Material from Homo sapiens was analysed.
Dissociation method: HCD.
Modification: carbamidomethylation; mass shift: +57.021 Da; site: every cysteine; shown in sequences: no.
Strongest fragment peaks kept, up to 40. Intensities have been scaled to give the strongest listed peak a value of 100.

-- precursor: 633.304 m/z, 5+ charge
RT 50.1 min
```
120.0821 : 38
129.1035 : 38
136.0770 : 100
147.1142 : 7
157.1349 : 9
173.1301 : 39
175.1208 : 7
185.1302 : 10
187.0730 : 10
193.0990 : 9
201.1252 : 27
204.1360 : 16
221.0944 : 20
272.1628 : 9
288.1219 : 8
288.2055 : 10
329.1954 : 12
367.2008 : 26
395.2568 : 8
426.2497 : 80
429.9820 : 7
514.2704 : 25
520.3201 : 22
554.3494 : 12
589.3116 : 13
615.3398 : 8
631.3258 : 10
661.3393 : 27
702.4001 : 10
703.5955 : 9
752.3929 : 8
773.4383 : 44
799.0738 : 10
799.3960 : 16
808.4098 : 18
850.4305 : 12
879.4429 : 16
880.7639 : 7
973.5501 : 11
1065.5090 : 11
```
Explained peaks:
147.1142 → y1
204.1360 → y2
367.2008 → y3
514.2704 → y4
661.3393 → y5
808.4098 → y6
879.4429 → y7
1065.5090 → y9
129.1035 → y1-18
272.1628 → ASL internal
288.1219 → GET internal
120.0821 → immonium F
136.0770 → immonium Y
Proposed sequence: FQEAASLLGKKYGETANECGEAFFFYGK (confidence 0.90)
PTMs: only the fixed ones
Calculated monoisotopic mass: 3161.4804 Da
Intensity explained: 43%
Backbone bonds with an ion: 8 of 27
Precursor neutral mass: 3161.484 Da
Order taken from the database: F1-C19, G20-E21